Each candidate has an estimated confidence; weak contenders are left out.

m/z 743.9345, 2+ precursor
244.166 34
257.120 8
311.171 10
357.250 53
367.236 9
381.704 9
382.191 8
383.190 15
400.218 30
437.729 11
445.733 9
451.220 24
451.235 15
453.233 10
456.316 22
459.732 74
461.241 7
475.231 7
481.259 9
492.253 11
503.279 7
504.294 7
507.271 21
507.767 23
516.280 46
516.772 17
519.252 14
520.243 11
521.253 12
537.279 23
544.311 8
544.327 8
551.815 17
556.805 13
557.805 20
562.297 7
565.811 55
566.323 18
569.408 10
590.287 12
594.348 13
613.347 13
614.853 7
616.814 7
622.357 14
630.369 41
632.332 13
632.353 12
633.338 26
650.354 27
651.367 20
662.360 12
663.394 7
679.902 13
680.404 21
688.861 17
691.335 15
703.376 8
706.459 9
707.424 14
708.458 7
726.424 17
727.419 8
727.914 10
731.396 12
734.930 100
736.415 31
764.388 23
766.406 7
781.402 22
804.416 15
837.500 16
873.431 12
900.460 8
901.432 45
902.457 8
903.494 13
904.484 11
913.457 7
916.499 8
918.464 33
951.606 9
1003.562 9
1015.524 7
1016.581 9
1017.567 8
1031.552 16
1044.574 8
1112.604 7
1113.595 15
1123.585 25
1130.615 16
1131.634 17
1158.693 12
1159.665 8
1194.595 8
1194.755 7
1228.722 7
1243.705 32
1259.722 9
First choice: QVTAHLMHIVLPK
Confidence: 99%
Chemical formula: C68H115N19O16S; Calculated monoisotopic mass: 1485.8490 Da; Mass error: +3.7 ppm; Backbone bonds with an ion: 11 of 12; Observed mass: 1485.854 Da; Order not fixed by the main ion series: P12-K13
Labelled peaks:
| m/z | ion |
|---|---|
| 244.166 | y2 |
| 311.171 | b3-H2O |
| 357.250 | y3 |
| 382.191 | internal HLM |
| 383.190 | b4-NH3 |
| 400.218 | b4 |
| 451.220 | b8-NH3(2+) |
| 456.316 | y4 |
| 459.732 | b8(2+) |
| 481.259 | internal MHIV |
| 507.271 | b9-H2O(2+) |
| 507.767 | b9-NH3(2+) |
| 516.280 | b9(2+) |
| 519.252 | internal HLMH |
| 520.243 | b5-NH3 |
| 537.279 | b5 |
| 544.327 | y9(2+) |
| 556.805 | b10-H2O(2+) |
| 565.811 | b10(2+) |
| 569.408 | y5 |
| 613.347 | b11-H2O(2+) |
| 622.357 | b11(2+) |
| 630.369 | y11(2+) |
| 632.353 | b6-H2O |
| 633.338 | b6-NH3 |
| 650.354 | b6 |
| 662.360 | b12-NH3(2+) |
| 679.902 | y12(2+) |
| 680.404 | y12(2+) 13C |
| 706.459 | y6 |
| 734.930 | prec-H2O(2+) |
| 764.388 | b7-NH3 |
| 781.402 | b7 |
| 837.500 | y7 |
| 900.460 | b8-H2O |
| 901.432 | b8-NH3 |
| 918.464 | b8 |
| 1031.552 | b9 |
| 1112.604 | b10-H2O |
| 1113.595 | b10-NH3 |
| 1130.615 | b10 |
| 1158.693 | y10 |
| 1243.705 | b11 |
| 1259.722 | y11 |

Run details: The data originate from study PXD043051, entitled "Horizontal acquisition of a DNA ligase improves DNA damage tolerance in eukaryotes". This sample is of Adineta vaga origin. Conditions of this sample: material: whole animal soluble protein extract. Digestion: trypsin. The mass spectrometer was timsTOF Pro.